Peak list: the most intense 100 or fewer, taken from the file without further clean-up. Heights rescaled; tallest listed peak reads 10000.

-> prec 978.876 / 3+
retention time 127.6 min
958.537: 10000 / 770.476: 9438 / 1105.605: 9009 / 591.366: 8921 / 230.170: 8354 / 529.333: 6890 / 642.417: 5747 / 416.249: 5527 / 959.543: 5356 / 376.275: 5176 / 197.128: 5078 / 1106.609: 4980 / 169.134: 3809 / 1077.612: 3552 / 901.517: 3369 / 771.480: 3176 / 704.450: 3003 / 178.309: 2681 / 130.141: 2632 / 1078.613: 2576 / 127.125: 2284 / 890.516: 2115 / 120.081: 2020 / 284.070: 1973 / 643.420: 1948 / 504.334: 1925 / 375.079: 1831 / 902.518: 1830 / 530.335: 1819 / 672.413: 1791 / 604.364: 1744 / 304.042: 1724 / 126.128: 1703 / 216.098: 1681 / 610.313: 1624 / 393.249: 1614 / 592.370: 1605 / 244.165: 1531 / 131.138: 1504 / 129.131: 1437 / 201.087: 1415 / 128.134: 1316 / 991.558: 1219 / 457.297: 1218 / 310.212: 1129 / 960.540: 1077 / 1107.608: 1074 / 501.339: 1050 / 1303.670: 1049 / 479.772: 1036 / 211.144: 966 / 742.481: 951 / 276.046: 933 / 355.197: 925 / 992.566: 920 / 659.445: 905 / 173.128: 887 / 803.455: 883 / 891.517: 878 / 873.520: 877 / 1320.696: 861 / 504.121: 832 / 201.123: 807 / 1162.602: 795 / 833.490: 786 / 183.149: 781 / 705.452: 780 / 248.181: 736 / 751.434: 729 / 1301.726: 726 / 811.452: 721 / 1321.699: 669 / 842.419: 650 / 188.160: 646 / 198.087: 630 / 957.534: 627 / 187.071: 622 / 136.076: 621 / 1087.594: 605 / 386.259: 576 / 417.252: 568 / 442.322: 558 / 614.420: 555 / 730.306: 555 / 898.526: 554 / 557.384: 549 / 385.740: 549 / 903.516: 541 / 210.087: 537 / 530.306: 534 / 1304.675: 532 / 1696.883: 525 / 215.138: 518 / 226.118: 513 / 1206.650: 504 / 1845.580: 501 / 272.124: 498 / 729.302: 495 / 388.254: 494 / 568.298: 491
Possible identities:
  [+229.1629]-WILQMGFPVITVNTNTGEISQK[+229.1629] - near certain, 98%
Mods: a TMT 6/10/11-plex tag on the N-terminus and a TMT 6/10/11-plex tag on K22
Elemental formula: C128[13C]8H218N30[15N]2O37S
Intensity explained: 79%
Bond coverage: 17 of 21
Measured neutral mass: 2933.606 Da
Peaks accounted for:
ion	m/z
imm. F	120.081
reporter ion	126.128
reporter ion	127.125
reporter ion	128.134
reporter ion	129.131
reporter ion	130.141
reporter ion	131.138
internal PV-CO	169.134
internal TV-CO	173.128
internal GE	187.071
internal PV	197.128
internal NT-H2O	198.087
internal TV	201.123
internal IT	215.138
internal NT	216.098
intact tag	230.170
internal PVI	310.212
y1	376.275
a1	388.254
b1	416.249
b1+i	417.252
a2	501.339
y2	504.334
b2	529.333
b2+i	530.335
y3	591.366
y3+i	592.370
a3	614.420
b3	642.417
b3+i	643.420
y4	704.450
y4+i	705.452
a4	742.481
b4	770.476
b4+i	771.480
y5	833.490
a5	873.520
y6	890.516
y6+i	891.517
b5	901.517
b5+i	902.518
b5+2i	903.516
b6	958.537
b6+i	959.543
b6+2i	960.540
y7	991.558
y7+i	992.566
a7	1077.612
a7+i	1078.613
b7-H2O	1087.594
b7	1105.605
b7+i	1106.609
b7+2i	1107.608
y9	1206.650
b9	1301.726
y10-NH3	1303.670
y10-NH3+i	1304.675
y10	1320.696
y10+i	1321.699

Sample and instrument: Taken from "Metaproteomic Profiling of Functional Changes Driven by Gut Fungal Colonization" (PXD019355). The biological source of the sample is Mus musculus. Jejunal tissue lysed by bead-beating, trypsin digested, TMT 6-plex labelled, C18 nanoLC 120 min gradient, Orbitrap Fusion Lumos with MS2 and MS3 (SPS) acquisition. Cleaved with trypsin. The measurements used Orbitrap Fusion Lumos as the mass spectrometer and HCD for fragmentation.